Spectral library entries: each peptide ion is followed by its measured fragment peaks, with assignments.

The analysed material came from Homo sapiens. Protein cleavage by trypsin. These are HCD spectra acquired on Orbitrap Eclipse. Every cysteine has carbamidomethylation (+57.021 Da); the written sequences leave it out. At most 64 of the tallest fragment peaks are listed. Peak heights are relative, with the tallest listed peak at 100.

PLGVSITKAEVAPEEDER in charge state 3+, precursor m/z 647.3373
- 118.810;4
- 126.705;3
- 129.103;16
- 175.119;6 y(1)
- 177.633;4
- 183.150;65 a(2)
- 193.873;4
- 201.124;6 int(SI)
- 202.028;5
- 211.145;31 b(2)
- 230.150;9 int(TK)
- 268.167;24 b(3)
- 300.155;5 int(AEV)
- 304.164;44 y(2)
- 306.422;5
- 339.242;21 a(4)
- 346.349;5
- 367.237;17 b(4)
- 387.670;42 y(6)^2
- 419.193;6 y(3)
- 436.266;5 b(5)-18
- 450.273;6
- 471.178;7 int(PEED)
- 498.795;8 b(10)^2
- 499.291;6
- 501.302;6
- 548.238;6 y(4)
- 561.344;6
- 569.849;5
- 600.346;5
- 661.030;5
- 668.404;8 b(7)
- 677.277;9 y(5)
- 774.332;100 y(6)
- 774.475;7
- 786.443;8
- 787.394;19 y(14)^2
- 800.457;6
- 837.420;5
- 845.370;68 y(7)
- 856.431;7 y(16)-18^2
- 857.465;7
- 865.442;56 y(16)^2
- 886.526;8
- 921.978;17 y(17)^2
- 922.485;21 y(17)^2 M+1
- 944.442;31 y(8)
- 956.538;5
- 996.578;13 b(10)
- 1073.487;32 y(9)
- 1144.524;47 y(10)
- 1146.514;7
- 1166.701;8 b(12)
- 1272.610;11 y(11)
- 1373.669;14 y(12)
How sure: 99%

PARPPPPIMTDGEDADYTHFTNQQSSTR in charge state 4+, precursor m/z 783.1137
- 136.075;4 immonium Y
- 173.128;5
- 181.553;6
- 246.158;24
- 246.662;4
- 260.155;30 b(5)^2
- 294.683;14
- 308.682;100 b(6)^2
- 325.198;9 b(3)
- 357.208;83 b(7)^2
- 399.752;14
- 413.750;29 b(8)^2
- 413.806;4
- 422.252;4 b(4)
- 443.192;5
- 450.232;6 y(4)
- 479.270;10 b(9)^2
- 529.793;9 b(10)^2
- 578.294;8 y(5)
- 587.801;4
- 603.288;7 y(10)^2
- 615.812;4 b(12)^2
- 616.340;5
- 653.797;5
- 706.349;7 y(6)
- 716.982;4
- 735.340;11 y(12)^2
- 777.361;18
- 778.856;5 precursor-17^4
- 779.114;7
- 792.849;9 y(13)^2
- 798.494;16 a(8)
- 820.388;14 y(7)
- 826.490;69 b(8)
- 828.369;16 y(14)^2
- 865.897;4
- 885.881;23 y(15)^2
- 895.401;10
- 921.436;24 y(8)
- 929.536;5 a(9)
- 950.407;10 y(16)^2
- 957.527;18 b(9)
- 969.917;6 y(17)-18^2
- 970.404;12 y(17)-17^2
- 978.915;47 y(17)^2
- 990.930;4
- 1027.422;7 y(18)-18^2
- 1028.409;4
- 1036.426;35 y(18)^2
- 1061.975;4
- 1067.474;6
- 1068.501;28 y(9)
- 1074.968;5
- 1077.951;6 y(19)-18^2
- 1078.443;10 y(19)-17^2
- 1086.950;47 y(19)^2
- 1143.472;14 y(20)-18^2
- 1152.470;25 y(20)^2
- 1205.551;20 y(10)
- 1209.015;4 y(21)^2
- 1257.549;6 y(22)^2
- 1306.600;17 y(11)
- 1469.668;9 y(12)
- 1585.711;5
How sure: 99%

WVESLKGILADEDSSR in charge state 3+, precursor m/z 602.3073
- 111.249;8
- 113.272;7
- 114.493;6
- 115.617;6
- 121.603;7
- 129.103;37
- 130.065;11
- 132.081;14
- 139.201;8
- 143.118;11
- 149.333;7
- 159.092;53 immonium W
- 160.773;8
- 170.061;40
- 177.740;8
- 181.553;21
- 185.130;9 int(LA)
- 186.128;19
- 187.088;13
- 201.126;12 int(SL)
- 213.048;9
- 213.140;12
- 217.083;13 int(ES)
- 241.136;54
- 258.162;100 a(2)
- 269.131;17
- 286.156;18 b(2)
- 349.186;38 y(3)
- 350.195;11
- 464.214;34 y(4)
- 472.326;12
- 582.369;12
- 593.260;38 y(5)
- 595.809;30 y(11)^2
- 596.319;15
- 619.399;25
- 652.353;16 y(12)^2
- 695.866;21 y(13)^2
- 708.288;80 y(6)
- 748.430;13
- 751.383;55 y(14)-18^2
- 760.393;95 y(14)^2
- 779.325;96 y(7)
- 783.417;13 b(7)-17
- 784.403;13
- 809.924;53 y(15)^2
- 877.484;18
- 892.411;76 y(8)
- 913.515;19 b(8)
- 927.508;18
- 1005.489;21 y(9)
- 1006.517;16
- 1062.515;93 y(10)
- 1814.625;12
How sure: 99%